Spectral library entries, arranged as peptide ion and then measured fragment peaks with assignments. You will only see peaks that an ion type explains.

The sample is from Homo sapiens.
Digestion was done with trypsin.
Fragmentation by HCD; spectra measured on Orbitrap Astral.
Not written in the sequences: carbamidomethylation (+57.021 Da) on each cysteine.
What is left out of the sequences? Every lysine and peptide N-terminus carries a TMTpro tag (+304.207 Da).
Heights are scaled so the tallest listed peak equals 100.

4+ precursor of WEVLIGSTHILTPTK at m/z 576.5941
110.071 53 Imm-H
305.215 12 whole tag
383.165 12 int. GSTH
451.321 41 y1
491.292 29 b1
552.368 21 y2
572.088 13 parent-18^4
620.335 100 b2
649.420 41 y3
664.371 10 b9^2
691.407 15 a3
719.403 95 b3
720.912 21 b10^2
750.472 27 y4
818.970 11 b12-18^2
832.488 14 b4
1071.613 11 b7-18
1190.671 9 b8
Certainty: near certain